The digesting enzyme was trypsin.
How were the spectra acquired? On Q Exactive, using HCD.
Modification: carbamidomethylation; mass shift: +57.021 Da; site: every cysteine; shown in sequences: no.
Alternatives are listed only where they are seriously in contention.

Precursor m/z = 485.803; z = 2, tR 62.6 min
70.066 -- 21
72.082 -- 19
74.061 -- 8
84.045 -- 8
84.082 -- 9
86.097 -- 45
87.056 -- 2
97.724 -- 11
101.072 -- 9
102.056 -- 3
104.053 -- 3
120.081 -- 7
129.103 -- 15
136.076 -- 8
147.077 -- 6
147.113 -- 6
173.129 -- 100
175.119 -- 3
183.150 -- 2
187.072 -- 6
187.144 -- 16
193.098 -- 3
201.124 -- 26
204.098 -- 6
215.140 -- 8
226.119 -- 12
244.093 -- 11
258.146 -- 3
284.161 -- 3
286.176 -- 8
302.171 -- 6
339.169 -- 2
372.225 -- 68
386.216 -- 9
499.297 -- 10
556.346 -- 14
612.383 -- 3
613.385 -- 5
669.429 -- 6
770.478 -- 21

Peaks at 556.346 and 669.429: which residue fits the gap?
They sit 113.083 apart, and that matches leucine or isoleucine (L/I) (residue mass 113.084).

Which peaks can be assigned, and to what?
immonium P (70.07), immonium V (72.08), a1 (74.06), immonium Q-NH3 (84.05), immonium K-NH3 (84.08), immonium L/I (86.10), immonium Q (101.07), y1-H2O (129.10), y1 (147.11), a2 (173.13), internal TI-CO (187.14), b2 (201.12), internal TI (215.14), internal PQ (226.12), y2-NH3 (258.15), b3-H2O (284.16), internal TIA (286.18), b3 (302.17), y3 (372.23), y5 (556.35), y6 (669.43), y7 (770.48)

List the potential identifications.
TVTIAIPQK
Reliability: confident, 99%

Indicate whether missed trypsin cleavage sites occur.
No.

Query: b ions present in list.
b2 and b3.

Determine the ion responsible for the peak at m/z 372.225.
The signal at m/z 372.225 corresponds to y3, namely the last 3 residues (PQK), charge 1+.